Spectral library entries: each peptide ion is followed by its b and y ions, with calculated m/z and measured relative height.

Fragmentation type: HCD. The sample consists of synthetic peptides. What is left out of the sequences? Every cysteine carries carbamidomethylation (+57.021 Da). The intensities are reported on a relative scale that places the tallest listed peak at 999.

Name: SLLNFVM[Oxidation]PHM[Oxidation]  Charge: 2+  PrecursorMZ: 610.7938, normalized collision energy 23
166.0532:40 <y1>
201.1234:589 <b2>
303.1122:110 <y2>
314.2074:330 <b3>
397.1722:30 <y6 2+>
400.1649:779 <y3>
428.2504:190 <b4>
454.1937:110 <y7 2+>
510.7357:909 <y8 2+>
547.2003:569 <y4>
567.2777:40 <y9 2+>
575.3188:260 <b5>
646.2687:889 <y5>
674.3872:160 <b6>
793.3372:539 <y6>
821.4226:190 <b7>
907.3801:999 <y7>
1020.4641:380 <y8>
1055.5343:20 <b9>

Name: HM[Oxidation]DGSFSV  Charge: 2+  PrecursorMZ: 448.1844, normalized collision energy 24
118.0863:639 <y1>
205.1183:809 <y2>
285.1016:70 <b2>
352.1867:40 <y3>
389.6449:190 <b7 2+>
457.1500:60 <b4>
544.1820:360 <b5>
691.2504:999 <b6>
778.2825:729 <b7>

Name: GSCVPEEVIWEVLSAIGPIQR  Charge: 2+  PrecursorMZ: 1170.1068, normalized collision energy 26
175.1190:60 <y1>
303.1775:60 <y2>
305.0914:280 <b3>
404.1598:150 <b4>
513.3143:300 <y4>
570.3358:999 <y5>
683.4199:330 <y6>
754.4570:250 <y7>
759.2978:80 <b7>
841.4890:480 <y8>
858.3662:160 <b8>
954.5731:300 <y9>
968.5306:120 <y17 2+>
971.4503:150 <b9>
1053.6415:210 <y10>
1157.5295:60 <b10>
1182.6841:240 <y11>
1286.5721:50 <b11>
1368.7634:310 <y12>
1385.6406:40 <b12>
1481.8475:150 <y13>
1498.7246:30 <b13>
1580.9159:40 <y14>
1936.0538:70 <y17>